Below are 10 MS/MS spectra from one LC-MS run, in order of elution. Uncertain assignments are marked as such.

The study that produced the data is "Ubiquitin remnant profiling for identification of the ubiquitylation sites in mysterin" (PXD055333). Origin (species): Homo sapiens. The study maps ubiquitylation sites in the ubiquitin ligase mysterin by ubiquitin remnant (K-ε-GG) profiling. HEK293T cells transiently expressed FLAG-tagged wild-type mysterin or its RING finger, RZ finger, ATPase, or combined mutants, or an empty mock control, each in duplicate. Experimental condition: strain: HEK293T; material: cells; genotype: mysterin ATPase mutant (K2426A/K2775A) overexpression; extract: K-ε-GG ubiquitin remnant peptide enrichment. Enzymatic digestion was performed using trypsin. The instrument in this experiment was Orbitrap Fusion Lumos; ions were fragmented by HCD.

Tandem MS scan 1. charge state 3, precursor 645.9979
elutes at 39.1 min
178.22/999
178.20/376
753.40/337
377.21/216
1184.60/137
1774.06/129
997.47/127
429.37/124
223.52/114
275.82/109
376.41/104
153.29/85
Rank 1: FEPGKPPGDTHGQVGTRR (0.60)
Measured neutral mass: 1934.972 Da
Peak identities: 377.21 is b7(2+), 753.40 is b7

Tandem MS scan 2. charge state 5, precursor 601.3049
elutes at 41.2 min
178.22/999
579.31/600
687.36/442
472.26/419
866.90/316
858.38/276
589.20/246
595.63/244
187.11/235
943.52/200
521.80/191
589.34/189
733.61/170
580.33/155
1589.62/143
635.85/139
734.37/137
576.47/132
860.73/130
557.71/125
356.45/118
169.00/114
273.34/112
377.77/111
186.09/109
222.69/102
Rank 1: ANEQKKESK(gg)EEETSIDVAGKPNEVTK (0.20); ANEQKK(gg)ESKEEETSIDVAGKPNEVTK (0.20); ANEQK(gg)KESKEEETSIDVAGKPNEVTK (0.20)
Too few site-determining ions to place the modification firmly.
Measured neutral mass: 3001.488 Da
Peak identities, assuming the first: 186.09 is b2, 472.26 is y9(2+), 521.80 is y10(2+), 579.31 is y11(2+), 635.85 is y12(2+), 687.36 is y6, 858.38 is b14-17(2+), 866.90 is b14(2+), 943.52 is y9

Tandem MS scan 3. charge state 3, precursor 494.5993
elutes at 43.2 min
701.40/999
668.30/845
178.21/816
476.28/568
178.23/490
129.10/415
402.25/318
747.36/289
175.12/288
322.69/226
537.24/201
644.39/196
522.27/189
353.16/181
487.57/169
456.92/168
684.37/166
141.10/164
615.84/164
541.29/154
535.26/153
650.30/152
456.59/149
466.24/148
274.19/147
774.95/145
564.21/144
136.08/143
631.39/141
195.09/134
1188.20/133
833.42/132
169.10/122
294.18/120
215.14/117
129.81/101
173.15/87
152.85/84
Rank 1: HGGTLSDLGK(gg)QVR (0.99)
Mass error: +1.0 ppm
Protein: Vacuolar ATPase assembly protein VMA12 (VMA12, Q8N511)
Position in protein: 129-141
Species: Homo sapiens
Measured neutral mass: 1480.776 Da
Peak identities: 175.12 is y1, 195.09 is b2, 215.14 is internal-TL, 274.19 is y2, 322.69 is y4(2+), 353.16 is b4, 402.25 is y3, 466.24 is b5, 535.26 is b6-18, 615.84 is y10(2+), 644.39 is y4, 668.30 is b7, 684.37 is y5-17, 701.40 is y5

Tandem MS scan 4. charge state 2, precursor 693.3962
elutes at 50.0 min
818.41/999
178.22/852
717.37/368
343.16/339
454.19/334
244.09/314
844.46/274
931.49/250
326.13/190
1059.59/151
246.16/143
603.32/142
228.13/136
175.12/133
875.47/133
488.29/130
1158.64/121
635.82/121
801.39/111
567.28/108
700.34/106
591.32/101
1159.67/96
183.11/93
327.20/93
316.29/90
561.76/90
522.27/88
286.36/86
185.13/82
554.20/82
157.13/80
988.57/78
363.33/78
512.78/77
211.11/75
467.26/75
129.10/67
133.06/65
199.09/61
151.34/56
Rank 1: VQVALGNISSK(gg)R (0.90)
Mass error: -0.6 ppm
Protein: Dynactin subunit 3 (DCTN3, O75935)
Position in protein: 40-51
Species: Homo sapiens
Measured neutral mass: 1384.778 Da
Peak identities: 175.12 is y1, 211.11 is b2-17, 228.13 is b2, 327.20 is b3, 591.32 is y4, 875.47 is y7, 988.57 is y8, 1059.59 is y9, 1158.64 is y10

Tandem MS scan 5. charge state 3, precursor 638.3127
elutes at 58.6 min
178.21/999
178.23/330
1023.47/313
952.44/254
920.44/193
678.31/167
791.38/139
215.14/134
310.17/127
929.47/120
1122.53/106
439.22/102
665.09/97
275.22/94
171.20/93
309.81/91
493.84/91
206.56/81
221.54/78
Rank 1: GC(cam)FK(gg)AIVAGDQNVEYK (0.90)
Mass error: +0.7 ppm
Protein: Four and a half LIM domains protein 1 (FHL1, Q13642)
Position in protein: 103-118
Species: Homo sapiens
Measured neutral mass: 1911.916 Da
Peak identities: 310.17 is y2, 439.22 is y3, 678.31 is b5, 791.38 is b6, 952.44 is y8, 1023.47 is y9, 1122.53 is y10

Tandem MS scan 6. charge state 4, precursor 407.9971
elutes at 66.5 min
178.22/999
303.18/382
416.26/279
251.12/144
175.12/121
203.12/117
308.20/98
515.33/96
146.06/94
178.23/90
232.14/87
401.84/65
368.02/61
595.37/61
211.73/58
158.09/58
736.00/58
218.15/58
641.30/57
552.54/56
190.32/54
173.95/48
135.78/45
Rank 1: FMKPGK(gg)VVLVLAGR (0.50); FMK(gg)PGKVVLVLAGR (0.40)
Too few site-determining ions to place the modification firmly.
Protein: Large ribosomal subunit protein eL27 (RPL27, P61353)
Position in protein: 4-17
Species: Homo sapiens
Measured neutral mass: 1627.959 Da
Peak identities, assuming the first: 158.09 is y1-17, 175.12 is y1, 232.14 is y2, 251.12 is a2, 303.18 is y3, 416.26 is y4, 515.33 is y5

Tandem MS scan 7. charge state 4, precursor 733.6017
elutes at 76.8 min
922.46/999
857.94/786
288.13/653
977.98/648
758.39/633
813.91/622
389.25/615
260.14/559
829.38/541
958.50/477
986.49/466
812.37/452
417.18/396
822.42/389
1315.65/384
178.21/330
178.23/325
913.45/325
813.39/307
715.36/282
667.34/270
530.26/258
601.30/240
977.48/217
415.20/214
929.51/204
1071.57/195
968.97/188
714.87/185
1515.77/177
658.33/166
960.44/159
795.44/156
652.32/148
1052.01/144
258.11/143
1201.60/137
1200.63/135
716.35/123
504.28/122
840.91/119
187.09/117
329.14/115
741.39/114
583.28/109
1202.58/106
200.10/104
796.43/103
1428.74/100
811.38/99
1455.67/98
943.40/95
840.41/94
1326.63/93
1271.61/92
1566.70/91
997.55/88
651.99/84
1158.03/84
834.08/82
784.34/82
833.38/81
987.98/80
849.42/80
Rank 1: TWELANNMQEAQSIDEIYKYDK(gg)K (0.98)
Mass error: +0.7 ppm
Protein: COP9 signalosome complex subunit 5 (COPS5, Q92905)
Position in protein: 12-34
Species: Homo sapiens
Measured neutral mass: 2930.378 Da
Peak identities: 200.10 is internal-AQ, 258.11 is internal-QE, 260.14 is a2, 288.13 is b2, 329.14 is internal-QEA, 389.25 is y2, 417.18 is b3, 504.28 is y3, 530.26 is b4, 583.28 is b5-18, 601.30 is b5, 658.33 is y9(2+), 667.34 is y4, 714.87 is y10(2+), 758.39 is y11(2+), 795.44 is y5, 811.38 is b7-18, 813.91 is y12-17(2+), 822.42 is y12(2+), 829.38 is b7, 849.42 is y13-17(2+), 857.94 is y13(2+), 913.45 is y14-18(2+), 922.46 is y14(2+), 943.40 is b8-17, 958.50 is y6, 977.48 is y15-18(2+), 977.98 is y15-17(2+), 986.49 is y15(2+), 1052.01 is y16(2+), 1200.63 is y8, 1315.65 is y9, 1428.74 is y10, 1515.77 is y11

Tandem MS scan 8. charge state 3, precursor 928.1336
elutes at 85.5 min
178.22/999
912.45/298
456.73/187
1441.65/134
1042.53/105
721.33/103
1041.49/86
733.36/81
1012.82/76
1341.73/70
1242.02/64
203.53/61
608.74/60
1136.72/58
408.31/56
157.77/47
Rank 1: SVLGC(cam)WK(gg)GLLLPSSEEPGPAQEASR (0.60)
Measured neutral mass: 2781.379 Da
Peak identities: 456.73 is y9(2+), 721.33 is y14(2+), 912.45 is y9, 1041.49 is y10, 1341.73 is b11, 1441.65 is y14

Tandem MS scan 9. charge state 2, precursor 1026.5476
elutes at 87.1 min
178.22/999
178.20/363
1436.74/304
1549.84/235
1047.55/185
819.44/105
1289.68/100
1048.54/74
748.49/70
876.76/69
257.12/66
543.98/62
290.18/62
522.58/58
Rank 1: GQAFVIFK(gg)EVSSATNALR (0.90)
Mass error: +0.3 ppm
Protein: U1 small nuclear ribonucleoprotein A (SNRPA, P09012)
Position in protein: 53-70
Species: Homo sapiens
Measured neutral mass: 2051.081 Da
Peak identities: 257.12 is b3, 819.44 is y8, 1047.55 is y10, 1289.68 is y11, 1436.74 is y12, 1549.84 is y13

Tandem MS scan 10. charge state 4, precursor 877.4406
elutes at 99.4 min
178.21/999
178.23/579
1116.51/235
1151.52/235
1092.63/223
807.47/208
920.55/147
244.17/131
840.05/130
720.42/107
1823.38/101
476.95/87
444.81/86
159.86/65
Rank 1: M(ox)K(gg)DNDLLVTELYHDPSNDAITALSVYLTPK (0.60)
Measured neutral mass: 3505.733 Da
Peak identities: 244.17 is y2, 720.42 is y6, 807.47 is y7, 920.55 is y8, 1092.63 is y10, 1151.52 is b19(2+)